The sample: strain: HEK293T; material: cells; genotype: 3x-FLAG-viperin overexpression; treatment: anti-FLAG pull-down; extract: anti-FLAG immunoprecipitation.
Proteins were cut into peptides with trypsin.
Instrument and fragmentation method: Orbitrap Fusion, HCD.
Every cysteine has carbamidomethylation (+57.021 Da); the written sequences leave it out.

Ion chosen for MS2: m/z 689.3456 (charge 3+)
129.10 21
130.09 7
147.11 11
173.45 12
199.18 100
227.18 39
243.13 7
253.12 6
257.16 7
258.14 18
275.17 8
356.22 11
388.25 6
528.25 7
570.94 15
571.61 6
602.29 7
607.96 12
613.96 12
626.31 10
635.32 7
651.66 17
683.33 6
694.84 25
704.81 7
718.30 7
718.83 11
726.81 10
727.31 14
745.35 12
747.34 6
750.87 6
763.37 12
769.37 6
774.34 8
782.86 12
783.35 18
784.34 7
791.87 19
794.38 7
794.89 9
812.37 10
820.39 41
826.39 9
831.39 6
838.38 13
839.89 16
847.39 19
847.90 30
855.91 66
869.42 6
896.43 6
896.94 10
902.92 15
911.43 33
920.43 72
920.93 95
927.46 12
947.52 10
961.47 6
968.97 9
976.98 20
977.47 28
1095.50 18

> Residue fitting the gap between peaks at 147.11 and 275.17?
It works out to 128.06, which fits glutamine (Q) (residue mass 128.06).

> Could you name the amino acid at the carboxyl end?
K (lysine).

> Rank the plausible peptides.
1. LLEAGGHHRPEFSSCLQK - 99%

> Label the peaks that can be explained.
129.10 is y1-H2O; 130.09 is y1-NH3; 147.11 is y1; 199.18 is a2; 227.18 is b2; 243.13 is int LE; 257.16 is y2-H2O; 258.14 is y2-NH3; 275.17 is y2; 356.22 is b3; 388.25 is y3; 570.94 is y15+++; 613.96 is y16+++; 626.31 is y10++; 635.32 is y5; 651.66 is y17+++; 683.33 is p-H2O+++; 694.84 is y11++; 750.87 is b14-H2O++; 763.37 is y12++; 791.87 is y13++; 820.39 is y14++; 831.39 is b15-NH3++; 839.89 is b15++; 847.39 is y15-NH3++; 847.90 is y15-NH3++ M+1; 855.91 is y15++; 869.42 is y7; 896.43 is b16++; 911.43 is y16-H2O++; 920.43 is y16++; 920.93 is y16++ M+1; 976.98 is y17++; 1095.50 is y9